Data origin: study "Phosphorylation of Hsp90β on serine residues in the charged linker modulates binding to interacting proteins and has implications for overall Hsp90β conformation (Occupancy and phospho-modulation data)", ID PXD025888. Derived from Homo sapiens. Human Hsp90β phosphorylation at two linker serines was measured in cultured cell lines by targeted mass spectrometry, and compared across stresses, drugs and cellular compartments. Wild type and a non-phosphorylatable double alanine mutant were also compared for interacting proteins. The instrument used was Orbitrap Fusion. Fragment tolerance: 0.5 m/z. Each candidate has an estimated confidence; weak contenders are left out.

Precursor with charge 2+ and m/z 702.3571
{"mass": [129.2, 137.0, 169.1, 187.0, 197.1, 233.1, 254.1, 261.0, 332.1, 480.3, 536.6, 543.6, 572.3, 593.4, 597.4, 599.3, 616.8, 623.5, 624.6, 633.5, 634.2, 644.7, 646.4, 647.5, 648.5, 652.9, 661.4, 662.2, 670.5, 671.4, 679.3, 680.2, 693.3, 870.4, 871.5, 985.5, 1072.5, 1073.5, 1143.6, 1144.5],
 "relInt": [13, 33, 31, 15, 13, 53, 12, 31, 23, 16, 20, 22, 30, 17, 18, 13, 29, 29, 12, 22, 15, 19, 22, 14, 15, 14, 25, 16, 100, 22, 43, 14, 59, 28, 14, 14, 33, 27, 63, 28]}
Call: M[Oxidation]IASDSHR[Label:13C(6)15N(4)]PEVK[Label:13C(6)15N(2)]
Match probability: 99%
Formula: C45[13C]12H96N12[15N]6O20S
Precursor error: +0.2 ppm
Intensity explained: 47%
Protein match: Bcl-2-associated transcription factor 1 (BCLAF1, Q9NYF8)
Protein positions: 537-548
Taxon: Homo sapiens
Observed mass: 1402.700 Da
Assignments: 137.0: y1-H2O; 233.1: a2; 254.1: y2; 261.0: b2; 332.1: b3; 480.3: y4; 572.3: y10 2+; 646.4: y5; 693.3: p-H2O 2+; 870.4: y7; 871.5: y7 isotope; 985.5: y8; 1072.5: y9; 1073.5: y9 isotope; 1143.6: y10; 1144.5: y10 isotope